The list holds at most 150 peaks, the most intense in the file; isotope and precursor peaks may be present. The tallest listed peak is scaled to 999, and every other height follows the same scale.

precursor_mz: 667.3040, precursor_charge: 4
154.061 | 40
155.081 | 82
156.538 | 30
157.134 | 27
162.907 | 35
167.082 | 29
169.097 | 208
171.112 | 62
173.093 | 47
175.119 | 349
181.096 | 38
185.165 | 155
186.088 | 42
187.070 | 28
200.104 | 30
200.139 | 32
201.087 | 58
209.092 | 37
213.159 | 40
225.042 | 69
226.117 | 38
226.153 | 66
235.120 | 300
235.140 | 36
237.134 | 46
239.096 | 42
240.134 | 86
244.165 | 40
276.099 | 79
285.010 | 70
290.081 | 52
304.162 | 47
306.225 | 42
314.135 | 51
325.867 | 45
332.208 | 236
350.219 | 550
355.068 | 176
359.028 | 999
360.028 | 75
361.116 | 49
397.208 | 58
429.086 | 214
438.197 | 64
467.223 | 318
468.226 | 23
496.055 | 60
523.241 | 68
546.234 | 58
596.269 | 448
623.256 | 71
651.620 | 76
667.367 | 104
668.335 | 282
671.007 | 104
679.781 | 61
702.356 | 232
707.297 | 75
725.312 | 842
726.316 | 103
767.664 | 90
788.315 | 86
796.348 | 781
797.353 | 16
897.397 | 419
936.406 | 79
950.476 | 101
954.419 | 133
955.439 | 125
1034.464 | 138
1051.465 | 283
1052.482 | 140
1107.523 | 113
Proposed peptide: LVHPTDKFC[Carbamidomethyl]NKDC[Carbamidomethyl]PGTAEEYER
P(correct): 0.99
PTMs: carbamidomethylation on C9 and carbamidomethylation on C13 | Monoisotopic mass: 2665.1901 Da | Precursor error: -1.2 ppm | Share of listed intensity explained: 53% | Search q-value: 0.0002
Peak assignments: 155.081 int(PG) | 173.093 int(TA) | 175.119 y1 | 185.165 a2 | 201.087 int(AE) | 213.159 b2 | 235.120 int(HP) | 237.134 int(VH) | 304.162 y2 | 314.135 int(PTD) | 332.208 b3-H2O | 350.219 b3 | 467.223 y3 | 468.226 y3 iso1 | 596.269 y4 | 707.297 y5-H2O | 725.312 y5 | 726.316 y5 iso1 | 796.348 y6 | 797.353 y6 iso1 | 897.397 y7 | 936.406 y8-H2O | 954.419 y8 | 1051.465 y9

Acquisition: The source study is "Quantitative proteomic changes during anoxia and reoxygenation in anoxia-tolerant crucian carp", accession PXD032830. Recorded for this sample: organism: Carassius carassius. Proteins were proteolysed with trypsin. Instrument used: Q Exactive.